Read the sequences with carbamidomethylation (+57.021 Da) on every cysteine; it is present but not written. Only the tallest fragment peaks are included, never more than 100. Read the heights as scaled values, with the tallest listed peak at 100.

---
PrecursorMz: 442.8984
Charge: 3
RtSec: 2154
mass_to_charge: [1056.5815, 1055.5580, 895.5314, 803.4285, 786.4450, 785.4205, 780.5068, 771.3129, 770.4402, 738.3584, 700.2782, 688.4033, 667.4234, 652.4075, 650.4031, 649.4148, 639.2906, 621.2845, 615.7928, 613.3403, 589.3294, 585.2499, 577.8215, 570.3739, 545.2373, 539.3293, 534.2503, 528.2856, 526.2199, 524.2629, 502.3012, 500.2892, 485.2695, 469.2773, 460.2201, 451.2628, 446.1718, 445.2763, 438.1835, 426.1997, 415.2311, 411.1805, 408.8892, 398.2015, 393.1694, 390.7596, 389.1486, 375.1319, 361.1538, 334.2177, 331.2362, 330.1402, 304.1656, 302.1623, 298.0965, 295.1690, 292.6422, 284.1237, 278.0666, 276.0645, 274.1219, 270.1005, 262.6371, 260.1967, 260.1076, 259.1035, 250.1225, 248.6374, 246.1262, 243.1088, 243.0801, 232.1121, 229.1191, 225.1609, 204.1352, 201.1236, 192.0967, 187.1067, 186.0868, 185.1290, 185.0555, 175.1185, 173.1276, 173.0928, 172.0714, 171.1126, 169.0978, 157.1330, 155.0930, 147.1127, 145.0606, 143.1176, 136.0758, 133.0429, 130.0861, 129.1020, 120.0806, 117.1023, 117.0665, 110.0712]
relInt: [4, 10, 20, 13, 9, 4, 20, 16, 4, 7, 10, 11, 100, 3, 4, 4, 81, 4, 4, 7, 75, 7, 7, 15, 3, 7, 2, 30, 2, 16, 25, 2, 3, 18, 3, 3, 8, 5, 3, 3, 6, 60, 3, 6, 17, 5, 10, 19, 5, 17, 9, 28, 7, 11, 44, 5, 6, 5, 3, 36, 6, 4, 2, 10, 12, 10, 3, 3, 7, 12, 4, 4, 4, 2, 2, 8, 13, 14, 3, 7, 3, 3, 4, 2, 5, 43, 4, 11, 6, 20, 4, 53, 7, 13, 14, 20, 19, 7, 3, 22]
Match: HCILDVSGNAIK [firm, 99%]
Mods: only the fixed ones
Elemental formula: C56H95N17O18S
Calculated mass: 1325.6762 Da
Error: -2.1 ppm
Intensity explained: 42%
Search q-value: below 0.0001
Ion assignments: y1 147.11; y2 260.20; y3 331.24; y4 445.28; y5 502.30; y6 589.33; y6^2 295.17; y7 688.40; y8 803.43; b2 298.10; b3 411.18; b4 524.26; b4^2 262.64; b5 639.29; b6 738.36; b10^2 534.25; y1-H2O 129.10; y1-NH3 130.09; y5-NH3 485.27; y8-H2O 785.42; b3-H2O 393.17; b5-H2O 621.28; a2 270.10; int(GNA) 243.11; int(SGN) 259.10; int(SGNA) 330.14; imm H 110.07; imm C(cam) 133.04
Probable second peptide in the scan: VAVCDIPPRGLK [z=3] - b2 171.11; b5 545.24; y5 570.37; y6 667.42; y7 780.51; y8 895.53

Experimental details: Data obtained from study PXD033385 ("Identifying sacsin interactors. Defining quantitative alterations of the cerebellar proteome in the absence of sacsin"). The study's record names Homo sapiens and Mus musculus. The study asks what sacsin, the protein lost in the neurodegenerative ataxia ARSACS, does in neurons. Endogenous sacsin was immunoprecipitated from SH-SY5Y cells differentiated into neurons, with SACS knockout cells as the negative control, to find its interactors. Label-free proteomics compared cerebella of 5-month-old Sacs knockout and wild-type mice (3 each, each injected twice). Digestion was done with trypsin. Fragmentation | HCD.